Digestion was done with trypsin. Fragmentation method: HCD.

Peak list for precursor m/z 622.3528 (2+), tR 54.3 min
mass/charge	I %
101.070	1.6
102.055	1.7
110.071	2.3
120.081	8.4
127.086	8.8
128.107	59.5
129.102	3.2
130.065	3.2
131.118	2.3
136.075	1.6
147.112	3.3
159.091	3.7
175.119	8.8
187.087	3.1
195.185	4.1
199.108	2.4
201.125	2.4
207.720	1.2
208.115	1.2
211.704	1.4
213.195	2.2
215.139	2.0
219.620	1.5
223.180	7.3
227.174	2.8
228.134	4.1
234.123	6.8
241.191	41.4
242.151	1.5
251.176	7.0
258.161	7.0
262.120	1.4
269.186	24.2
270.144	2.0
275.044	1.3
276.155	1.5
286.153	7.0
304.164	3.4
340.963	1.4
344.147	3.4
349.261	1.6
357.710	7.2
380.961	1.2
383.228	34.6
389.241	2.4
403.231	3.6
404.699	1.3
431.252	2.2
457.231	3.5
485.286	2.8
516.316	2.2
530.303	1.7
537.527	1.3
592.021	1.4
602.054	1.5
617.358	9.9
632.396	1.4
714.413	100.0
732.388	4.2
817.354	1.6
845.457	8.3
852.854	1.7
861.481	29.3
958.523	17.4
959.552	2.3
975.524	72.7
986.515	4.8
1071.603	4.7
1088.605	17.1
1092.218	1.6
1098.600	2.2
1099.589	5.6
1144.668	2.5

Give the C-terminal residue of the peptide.
Arginine, i.e. R.

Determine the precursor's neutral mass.
Evaluating 2 × (m/z − 1.00728) gives 1242.691 Da.

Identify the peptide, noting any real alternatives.
(ac)-LLNFPTIVER
Estimated confidence: 0.99

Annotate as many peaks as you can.
y6 at 714.413, y8 at 975.524, a1 at 128.107, a2 at 241.191, b3 at 383.228, y7 at 861.481, b2 at 269.186, y9 at 1088.605, y5 at 617.358, y1 at 175.119, immonium F at 120.081, y6²⁺ at 357.710, b2-H2O at 251.176, y2-H2O at 286.153, internal NF-CO at 234.123, internal LN at 228.134, y3 at 403.231, y2 at 304.164, internal PT at 199.108, y4 at 516.316, internal TI at 215.139, b4 at 530.303, immonium E at 102.055, internal NF at 262.120